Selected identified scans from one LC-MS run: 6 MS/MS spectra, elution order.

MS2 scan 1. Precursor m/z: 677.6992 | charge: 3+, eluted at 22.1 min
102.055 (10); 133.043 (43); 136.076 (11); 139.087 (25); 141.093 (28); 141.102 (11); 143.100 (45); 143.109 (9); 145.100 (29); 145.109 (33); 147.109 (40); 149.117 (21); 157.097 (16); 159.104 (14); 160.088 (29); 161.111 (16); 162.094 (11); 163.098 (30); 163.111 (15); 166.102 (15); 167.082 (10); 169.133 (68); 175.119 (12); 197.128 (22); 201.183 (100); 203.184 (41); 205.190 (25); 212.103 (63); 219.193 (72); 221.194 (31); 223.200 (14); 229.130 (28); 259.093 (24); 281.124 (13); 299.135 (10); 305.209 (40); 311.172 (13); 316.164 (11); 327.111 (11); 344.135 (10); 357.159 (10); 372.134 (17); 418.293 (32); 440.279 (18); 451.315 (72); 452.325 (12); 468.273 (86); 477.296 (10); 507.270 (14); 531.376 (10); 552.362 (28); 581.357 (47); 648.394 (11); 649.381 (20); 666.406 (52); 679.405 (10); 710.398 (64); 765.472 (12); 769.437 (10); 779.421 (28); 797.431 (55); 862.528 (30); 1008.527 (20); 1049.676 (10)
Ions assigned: 451.315 = y1+ | 552.362 = y2+ | 666.406 = y3+ | 765.472 = y4+ | 862.528 = y5+ | 468.273 = b1+ | 581.357 = b2+ | 710.398 = b3+ | 797.431 = b4+ | 1008.527 = b6+ | 648.394 = y3-H2O+ | 649.381 = y3-NH3+ | 779.421 = b4-H2O+ | 440.279 = a1+ | 769.437 = a4+ | 281.124 = int. SPN-H2O | 299.135 = int. SPN | 311.172 = int. PVN | 357.159 = int. C(cam)PV | 372.134 = int. PNC(cam) | 102.055 = Imm-E | 133.043 = Imm-C(cam) | 136.076 = Imm-Y | 305.209 = whole tag
Peptide: (itraq8)-YLESPNC(cam)PVNTK(itraq8) selected as M+1
Confidence: secure
Theoretical neutral mass: 2029.0764 Da | Matched intensity: 41% | Precursor neutral mass: 2030.076 Da (M+1 peak)

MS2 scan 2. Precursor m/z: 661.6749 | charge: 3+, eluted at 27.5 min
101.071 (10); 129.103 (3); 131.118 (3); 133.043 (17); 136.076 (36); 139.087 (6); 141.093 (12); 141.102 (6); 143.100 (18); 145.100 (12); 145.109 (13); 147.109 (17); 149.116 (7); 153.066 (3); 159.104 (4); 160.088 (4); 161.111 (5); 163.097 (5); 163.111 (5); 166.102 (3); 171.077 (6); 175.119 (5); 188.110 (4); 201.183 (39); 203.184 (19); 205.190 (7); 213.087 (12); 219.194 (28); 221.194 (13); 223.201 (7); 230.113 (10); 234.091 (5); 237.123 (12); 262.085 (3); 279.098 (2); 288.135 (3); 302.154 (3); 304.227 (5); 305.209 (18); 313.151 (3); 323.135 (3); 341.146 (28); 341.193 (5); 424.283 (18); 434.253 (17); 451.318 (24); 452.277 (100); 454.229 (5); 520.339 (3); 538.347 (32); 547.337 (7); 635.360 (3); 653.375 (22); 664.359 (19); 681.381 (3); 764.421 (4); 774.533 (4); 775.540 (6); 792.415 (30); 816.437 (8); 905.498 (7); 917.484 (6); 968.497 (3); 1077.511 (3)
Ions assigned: 451.318 = y1+ | 538.347 = y2+ | 653.375 = y3+ | 816.437 = y4+ | 917.484 = y5+ | 1077.511 = y6+ | 452.277 = b1+ | 664.359 = b3+ | 792.415 = b4+ | 905.498 = b5+ | 520.339 = y2-H2O+ | 635.360 = y3-H2O+ | 424.283 = a1+ | 764.421 = a4+ | 213.087 = int. PD | 234.091 = int. C(cam)T-CO | 262.085 = int. C(cam)T | 279.098 = int. YD | 341.146 = int. PDQ | 454.229 = int. PDQL | 101.071 = Imm-Q | 133.043 = Imm-C(cam) | 136.076 = Imm-Y | 305.209 = whole tag
Peptide: (itraq8)-FPDQLC(cam)TYDSK(itraq8) selected as M+1
Confidence: secure
Theoretical neutral mass: 1981.0076 Da | Matched intensity: 55% | Precursor neutral mass: 1982.003 Da (M+1 peak)

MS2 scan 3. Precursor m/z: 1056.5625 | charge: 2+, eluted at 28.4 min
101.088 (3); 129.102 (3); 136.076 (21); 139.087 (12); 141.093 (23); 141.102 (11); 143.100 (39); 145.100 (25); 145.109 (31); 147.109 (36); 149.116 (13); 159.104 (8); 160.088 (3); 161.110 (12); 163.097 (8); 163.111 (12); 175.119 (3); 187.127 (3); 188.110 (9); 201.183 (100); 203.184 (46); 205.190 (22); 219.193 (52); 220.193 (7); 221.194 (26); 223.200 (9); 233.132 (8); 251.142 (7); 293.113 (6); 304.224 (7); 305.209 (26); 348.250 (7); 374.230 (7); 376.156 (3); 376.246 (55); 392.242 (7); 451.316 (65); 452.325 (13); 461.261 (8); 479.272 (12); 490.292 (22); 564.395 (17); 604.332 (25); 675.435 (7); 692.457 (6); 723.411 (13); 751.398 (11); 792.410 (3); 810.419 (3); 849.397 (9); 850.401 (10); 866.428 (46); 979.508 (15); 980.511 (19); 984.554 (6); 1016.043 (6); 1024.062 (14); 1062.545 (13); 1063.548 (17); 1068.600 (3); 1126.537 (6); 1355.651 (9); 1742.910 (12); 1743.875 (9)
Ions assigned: 451.316 = y1+ | 564.395 = y2+ | 692.457 = y3+ | 984.554 = y5+ | 376.246 = b1+ | 490.292 = b2+ | 604.332 = b3+ | 751.398 = b4+ | 866.428 = b5+ | 979.508 = b6+ | 1126.537 = b7+ | 675.435 = y3-NH3+ | 849.397 = b5-NH3+ | 1062.545 = b7-CH4SO+ | 348.250 = a1+ | 136.076 = Imm-Y | 305.209 = whole tag | 850.401 = b5-NH3+ isotope | 980.511 = b6+ isotope | 1063.548 = b7-CH4SO+ isotope
Peptide: (itraq8)-ANNFDLM(ox)YEQIK(itraq8) selected as M+2
Confidence: secure
Theoretical neutral mass: 2109.1026 Da | Matched intensity: 38% | Precursor neutral mass: 2111.110 Da (M+2 peak)

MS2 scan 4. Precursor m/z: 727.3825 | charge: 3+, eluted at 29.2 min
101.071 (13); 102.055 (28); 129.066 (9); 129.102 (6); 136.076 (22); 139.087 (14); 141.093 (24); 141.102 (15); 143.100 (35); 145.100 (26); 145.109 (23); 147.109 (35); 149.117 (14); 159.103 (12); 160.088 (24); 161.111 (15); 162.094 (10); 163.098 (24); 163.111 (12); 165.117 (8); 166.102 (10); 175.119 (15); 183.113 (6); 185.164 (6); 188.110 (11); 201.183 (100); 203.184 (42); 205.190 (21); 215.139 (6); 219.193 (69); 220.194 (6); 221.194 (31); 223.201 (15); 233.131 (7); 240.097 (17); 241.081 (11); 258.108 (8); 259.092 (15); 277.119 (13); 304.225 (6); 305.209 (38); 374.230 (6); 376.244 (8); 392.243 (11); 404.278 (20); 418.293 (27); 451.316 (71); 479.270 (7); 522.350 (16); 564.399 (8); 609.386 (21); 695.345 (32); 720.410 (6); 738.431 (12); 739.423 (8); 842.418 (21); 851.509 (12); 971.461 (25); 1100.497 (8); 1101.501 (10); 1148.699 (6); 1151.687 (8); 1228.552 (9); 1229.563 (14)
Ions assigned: 451.316 = y1+ | 522.350 = y2+ | 609.386 = y3+ | 738.431 = y4+ | 851.509 = y5+ | 392.243 = b1+ | 479.270 = b2+ | 695.345 = b4+ | 842.418 = b5+ | 971.461 = b6+ | 1100.497 = b7+ | 1228.552 = b8+ | 720.410 = y4-H2O+ | 101.071 = Imm-Q | 102.055 = Imm-E | 305.209 = whole tag | 1101.501 = b7+ isotope | 1229.563 = b8+ isotope
Peptide: (itraq8)-SSSEFEEQVIESAK(itraq8) selected as M+2
Confidence: secure
Theoretical neutral mass: 2177.1313 Da | Matched intensity: 30% | Precursor neutral mass: 2179.126 Da (M+2 peak)

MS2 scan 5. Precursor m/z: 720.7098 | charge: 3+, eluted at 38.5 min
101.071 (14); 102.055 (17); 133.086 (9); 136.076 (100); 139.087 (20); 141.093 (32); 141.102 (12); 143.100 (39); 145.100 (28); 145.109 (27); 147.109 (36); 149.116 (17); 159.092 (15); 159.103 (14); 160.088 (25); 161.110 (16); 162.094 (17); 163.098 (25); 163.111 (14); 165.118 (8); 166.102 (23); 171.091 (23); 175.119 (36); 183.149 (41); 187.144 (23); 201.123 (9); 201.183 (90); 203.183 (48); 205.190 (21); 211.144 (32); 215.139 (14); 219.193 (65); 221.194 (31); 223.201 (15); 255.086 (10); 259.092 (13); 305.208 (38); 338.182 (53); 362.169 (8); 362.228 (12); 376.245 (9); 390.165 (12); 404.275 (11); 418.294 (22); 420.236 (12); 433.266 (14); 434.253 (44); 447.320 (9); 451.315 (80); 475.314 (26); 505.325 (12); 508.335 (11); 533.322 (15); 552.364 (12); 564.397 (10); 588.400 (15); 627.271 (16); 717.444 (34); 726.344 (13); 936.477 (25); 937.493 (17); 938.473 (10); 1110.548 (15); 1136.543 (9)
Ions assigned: 175.119 = y1+ | 338.182 = y2+ | 627.271 = y5+ | 726.344 = y6+ | 936.477 = y8+ | 362.228 = b1+ | 475.314 = b2+ | 588.400 = b3+ | 717.444 = b4+ | 1110.548 = b7+ | 447.320 = a2+ | 102.055 = Imm-E | 136.076 = Imm-Y
Peptide: (itraq8)-GILEYN(deam)DLPLVSSDYR selected as M+1
Confidence: probable
Theoretical neutral mass: 2158.1101 Da | Matched intensity: 24% | Precursor neutral mass: 2159.108 Da (M+1 peak)

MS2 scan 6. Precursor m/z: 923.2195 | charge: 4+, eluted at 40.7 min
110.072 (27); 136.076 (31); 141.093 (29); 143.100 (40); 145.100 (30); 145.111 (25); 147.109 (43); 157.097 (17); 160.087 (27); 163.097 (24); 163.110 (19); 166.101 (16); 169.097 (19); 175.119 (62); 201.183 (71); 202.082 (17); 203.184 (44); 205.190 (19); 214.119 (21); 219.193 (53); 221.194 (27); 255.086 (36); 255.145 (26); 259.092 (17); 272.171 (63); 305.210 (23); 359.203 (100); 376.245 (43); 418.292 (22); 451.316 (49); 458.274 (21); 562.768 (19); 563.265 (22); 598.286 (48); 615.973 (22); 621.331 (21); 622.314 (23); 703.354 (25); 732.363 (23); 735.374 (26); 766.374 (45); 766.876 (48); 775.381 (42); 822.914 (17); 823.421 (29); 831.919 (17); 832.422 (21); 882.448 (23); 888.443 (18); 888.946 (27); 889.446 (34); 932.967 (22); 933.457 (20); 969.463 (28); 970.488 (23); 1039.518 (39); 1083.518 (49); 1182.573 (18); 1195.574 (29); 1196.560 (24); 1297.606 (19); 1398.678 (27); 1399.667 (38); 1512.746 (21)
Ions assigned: 175.119 = y1+ | 272.171 = y2+ | 359.203 = y3+ | 458.274 = y4+ | 621.331 = y5+ | 735.374 = y6+ | 882.448 = y7+ | 969.463 = y8+ | 1083.518 = y9+ | 1182.573 = y10+ | 1297.606 = y11+ | 1398.678 = y12+ | 376.245 = b1+ | 562.768 = b7++ | 1195.574 = b8+ | 598.286 = b8++ | 703.354 = b10++ | 775.381 = b12++ | 831.919 = b13++ | 888.946 = b14++ | 255.145 = y2-NH3+ | 766.374 = b12-H2O++ | 822.914 = b13-H2O++ | 157.097 = int. VG | 169.097 = int. AP | 202.082 = int. NS | 214.119 = int. VN | 110.072 = Imm-H | 136.076 = Imm-Y | 305.210 = whole tag | 563.265 = b7++ isotope | 766.876 = b12-H2O++ isotope | 823.421 = b13-H2O++ isotope | 832.422 = b13++ isotope | 889.446 = b14++ isotope
Peptide: (itraq8)-AAEYM(ox)THAPLGSLNSVGGVITDVNSFNYVSPR selected as M+3
Confidence: probable
Not ruled out: (itraq8)-AAEYM(ox)THAPLGSLN(deam)SVGGVITDVNSFNYVSPR selected as M+2 (outside chance)
Theoretical neutral mass: 3685.8353 Da | Matched intensity: 56% | Precursor neutral mass: 3688.849 Da (M+3 peak)

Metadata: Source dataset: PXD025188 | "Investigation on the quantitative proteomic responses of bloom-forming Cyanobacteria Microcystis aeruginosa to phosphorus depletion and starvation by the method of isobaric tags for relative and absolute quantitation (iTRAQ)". The sample was sourced from Microcystis aeruginosa. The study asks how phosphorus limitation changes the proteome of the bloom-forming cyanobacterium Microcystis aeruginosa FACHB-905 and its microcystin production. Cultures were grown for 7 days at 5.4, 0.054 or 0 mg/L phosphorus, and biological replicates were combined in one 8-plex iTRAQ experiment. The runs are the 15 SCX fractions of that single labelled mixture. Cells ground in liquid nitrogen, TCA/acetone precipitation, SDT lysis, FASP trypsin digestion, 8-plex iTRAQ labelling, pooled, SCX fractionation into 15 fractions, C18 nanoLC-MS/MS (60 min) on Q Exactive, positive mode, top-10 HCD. Sample details: strain: FACHB-905; material: cells; medium: BG-11 with varied phosphorus; time: 7 days; mixed conditions: phosphorus 5.4 mg/L (2 replicates), 0.054 mg/L (3 replicates), 0 mg/L (3 replicates); fraction: SCX fraction 6. The protease here was trypsin. Measured on Q Exactive HF (HCD).